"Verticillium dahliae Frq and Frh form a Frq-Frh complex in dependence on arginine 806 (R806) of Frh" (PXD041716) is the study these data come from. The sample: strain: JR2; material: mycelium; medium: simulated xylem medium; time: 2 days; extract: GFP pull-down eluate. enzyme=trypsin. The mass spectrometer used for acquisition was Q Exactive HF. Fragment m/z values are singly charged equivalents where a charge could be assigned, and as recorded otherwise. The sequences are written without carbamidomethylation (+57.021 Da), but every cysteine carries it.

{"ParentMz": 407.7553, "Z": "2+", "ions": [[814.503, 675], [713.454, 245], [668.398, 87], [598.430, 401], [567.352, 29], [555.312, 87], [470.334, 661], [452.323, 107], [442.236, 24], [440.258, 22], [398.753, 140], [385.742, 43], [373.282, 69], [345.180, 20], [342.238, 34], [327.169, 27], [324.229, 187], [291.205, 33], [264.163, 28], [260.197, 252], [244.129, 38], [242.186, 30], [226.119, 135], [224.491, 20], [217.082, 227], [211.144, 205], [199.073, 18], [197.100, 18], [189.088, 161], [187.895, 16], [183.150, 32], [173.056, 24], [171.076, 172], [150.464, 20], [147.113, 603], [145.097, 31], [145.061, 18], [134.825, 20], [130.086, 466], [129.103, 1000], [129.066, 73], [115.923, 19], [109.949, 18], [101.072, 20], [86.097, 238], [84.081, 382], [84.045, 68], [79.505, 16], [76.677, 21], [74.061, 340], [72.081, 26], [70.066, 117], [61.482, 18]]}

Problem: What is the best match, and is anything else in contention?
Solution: TDKPLLK
Posterior probability: 99%

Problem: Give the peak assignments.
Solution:
| m/z | ion |
|---|---|
| 70.066 | immonium P |
| 74.061 | a1 |
| 84.081 | immonium K-NH3 |
| 86.097 | immonium L/I |
| 129.103 | y1-H2O |
| 130.086 | y1-NH3 |
| 147.113 | y1 |
| 183.150 | internal PL-CO |
| 189.088 | a2 |
| 199.073 | b2-H2O |
| 211.144 | internal PL |
| 217.082 | b2 |
| 242.186 | y2-H2O |
| 244.129 | internal DK |
| 260.197 | y2 |
| 291.205 | y5-NH3^2 |
| 324.229 | internal PLL |
| 327.169 | b3-H2O |
| 345.180 | b3 |
| 373.282 | y3 |
| 398.753 | parent-H2O^2 |
| 452.323 | y4-H2O |
| 470.334 | y4 |
| 555.312 | b5 |
| 598.430 | y5 |
| 668.398 | b6 |
| 713.454 | y6 |
| 814.503 | parent |

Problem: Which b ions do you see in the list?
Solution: b2, b3, b5 and b6.

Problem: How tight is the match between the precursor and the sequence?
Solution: We calculate m/z 407.7553, so the error is +0.1 ppm.